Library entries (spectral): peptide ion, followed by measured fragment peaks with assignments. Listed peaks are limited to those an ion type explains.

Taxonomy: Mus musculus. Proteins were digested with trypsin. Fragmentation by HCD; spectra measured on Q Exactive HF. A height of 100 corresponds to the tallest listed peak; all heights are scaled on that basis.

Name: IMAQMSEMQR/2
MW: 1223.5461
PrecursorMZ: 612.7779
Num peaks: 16
175.118 28 y1
200.102 22 AQ internal
217.136 100 a2
245.131 46 b2
286.149 7 y2-NH3
316.168 7 b3
331.143 16 MAQ internal
434.218 15 y3
563.261 9 y4
650.289 46 y5
781.329 50 y6
892.365 13 y7-NH3
909.391 27 y7
963.404 8 y8-NH3
980.426 88 y8
1111.467 19 y9
Match probability: 99%

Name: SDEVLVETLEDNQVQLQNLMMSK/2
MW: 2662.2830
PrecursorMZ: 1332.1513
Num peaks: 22
147.112 12 y1
203.065 12 b2
213.158 10 VL internal
229.118 12 EV internal
234.144 19 y2
332.107 75 b3
365.186 35 y3
413.166 10 b4-H2O
431.177 100 b4
496.224 49 y4
516.262 12 a5
526.251 19 b5-H2O
544.263 65 b5
609.306 12 y5
643.325 34 b6
723.349 20 y6
851.404 38 y7
964.496 43 y8
1092.542 39 y9
1191.604 14 y10
1548.746 15 y13
1677.797 14 y14
Match probability: 90%

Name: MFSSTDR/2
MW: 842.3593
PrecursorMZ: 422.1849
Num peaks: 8
120.081 48 Imm-F
158.092 18 y1-NH3
175.118 100 y1
251.120 51 a2
273.117 12 y2-NH3
478.226 12 y4
565.255 73 y5
712.322 35 y6
Match probability: 99%